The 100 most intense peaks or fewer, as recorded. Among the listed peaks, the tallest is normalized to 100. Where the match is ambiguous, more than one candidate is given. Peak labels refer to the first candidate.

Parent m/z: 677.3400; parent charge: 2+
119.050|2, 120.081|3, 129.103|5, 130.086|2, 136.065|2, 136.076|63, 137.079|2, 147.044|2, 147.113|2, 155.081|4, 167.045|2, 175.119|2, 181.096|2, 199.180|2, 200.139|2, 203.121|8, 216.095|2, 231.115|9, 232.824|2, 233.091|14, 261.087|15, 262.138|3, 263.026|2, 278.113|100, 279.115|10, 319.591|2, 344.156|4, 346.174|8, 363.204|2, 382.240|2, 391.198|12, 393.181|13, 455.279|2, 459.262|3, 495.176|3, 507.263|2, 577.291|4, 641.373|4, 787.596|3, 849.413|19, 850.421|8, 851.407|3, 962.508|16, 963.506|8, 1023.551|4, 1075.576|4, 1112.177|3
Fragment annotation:
m/z 147.11: y1 +K
m/z 262.14: y2 +D
m/z 393.18: y3 +M
m/z 577.29: y5 +AI
m/z 346.17: y6^2+ +N
m/z 849.41: y8 +GT
m/z 962.51: y9 +L
m/z 1075.58: y10 +I
m/z 278.11: b2 +YN
m/z 391.20: b3 +I
m/z 129.10: y1-H2O
m/z 130.09: y1-NH3
m/z 261.09: b2-NH3
m/z 363.20: a3
m/z 344.16: int(GTNA)
m/z 136.08: immonium Y
m/z 137.08: immonium Y isotope
m/z 279.12: b2 isotope
m/z 850.42: y8 isotope
m/z 963.51: y9 isotope
Ranking: {"YNILGTNAIMDK with an M+1 precursor": "90%"}
Molecular formula: C59H97N15O19S
Share of listed intensity explained: 76%
Precursor neutral mass: 1352.665 Da (M+1 peak)
Residues the ladder does not order: Y1-N2, G5-T6, A8-I9

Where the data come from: The analysed material came from Homo sapiens. Proteins were proteolysed with trypsin. Fragmentation mode: HCD.